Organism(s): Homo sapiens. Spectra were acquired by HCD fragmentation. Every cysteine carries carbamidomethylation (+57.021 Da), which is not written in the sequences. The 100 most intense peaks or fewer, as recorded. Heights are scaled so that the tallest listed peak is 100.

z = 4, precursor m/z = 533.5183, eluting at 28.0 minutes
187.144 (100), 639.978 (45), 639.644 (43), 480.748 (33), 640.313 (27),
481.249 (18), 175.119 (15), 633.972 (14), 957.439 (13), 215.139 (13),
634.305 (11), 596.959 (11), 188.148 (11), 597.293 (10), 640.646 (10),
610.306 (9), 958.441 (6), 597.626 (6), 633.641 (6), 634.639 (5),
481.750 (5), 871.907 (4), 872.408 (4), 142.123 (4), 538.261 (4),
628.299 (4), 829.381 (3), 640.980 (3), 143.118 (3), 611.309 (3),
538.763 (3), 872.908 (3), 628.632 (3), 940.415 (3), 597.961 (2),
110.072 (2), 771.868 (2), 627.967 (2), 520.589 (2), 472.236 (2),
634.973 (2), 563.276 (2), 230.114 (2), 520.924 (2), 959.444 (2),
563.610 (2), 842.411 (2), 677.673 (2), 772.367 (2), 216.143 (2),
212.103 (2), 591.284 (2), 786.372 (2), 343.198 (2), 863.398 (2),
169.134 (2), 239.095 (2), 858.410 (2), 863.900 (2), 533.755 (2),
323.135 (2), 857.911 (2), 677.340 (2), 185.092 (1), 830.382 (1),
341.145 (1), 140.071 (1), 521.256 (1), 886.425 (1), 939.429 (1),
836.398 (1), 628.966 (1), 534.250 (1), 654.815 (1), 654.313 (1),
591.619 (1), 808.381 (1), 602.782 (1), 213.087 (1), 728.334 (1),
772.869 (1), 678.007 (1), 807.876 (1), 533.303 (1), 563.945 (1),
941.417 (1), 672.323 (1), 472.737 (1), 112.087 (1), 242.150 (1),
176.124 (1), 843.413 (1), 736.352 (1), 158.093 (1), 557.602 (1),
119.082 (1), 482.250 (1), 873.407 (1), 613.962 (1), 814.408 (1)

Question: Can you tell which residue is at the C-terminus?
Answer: Arginine, i.e. R.

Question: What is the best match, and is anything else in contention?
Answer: {"TIQTQAQREDGHRPNSHR": "high"}

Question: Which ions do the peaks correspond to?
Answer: 110.072 imm H; 112.087 imm R-NH3; 158.093 y1-NH3; 175.119 y1; 176.124 y1 M+1; 187.144 a2; 188.148 a2 M+1; 212.103 internal PN; 215.139 b2; 216.143 b2 M+1; 230.114 internal QT; 242.150 internal IQ; 343.198 b3; 472.236 y8-NH3^2; 472.737 y8-NH3^2 M+1; 480.748 y8^2; 481.249 y8^2 M+1; 481.750 y8^2 M+2; 482.250 y8^2 M+3; 520.589 y13^3; 520.924 y13^3 M+1; 521.256 y13^3 M+2; 538.261 y9^2; 538.763 y9^2 M+1; 563.276 y14^3; 563.610 y14^3 M+1; 563.945 y14^3 M+2; 596.959 y15^3; 597.293 y15^3 M+1; 597.626 y15^3 M+2; 597.961 y15^3 M+3; 602.782 y10^2; 610.306 y5; 611.309 y5 M+1; 639.644 y16^3; 639.978 y16^3 M+1; 640.313 y16^3 M+2; 640.646 y16^3 M+3; 672.323 y11-NH3^2; 677.340 y17^3; 677.673 y17^3 M+1; 678.007 y17^3 M+2; 736.352 y12-NH3^2; 771.868 y13-NH3^2; 772.367 y13-NH3^2 M+1; 772.869 y13-NH3^2 M+2

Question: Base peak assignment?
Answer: The peak at m/z 187.144 is the ion a2, which here means the first 2 residues (TI), charge 1+, minus CO.

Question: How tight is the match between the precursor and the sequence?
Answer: Since the calculated m/z is 533.5180, the error works out to +0.6 ppm.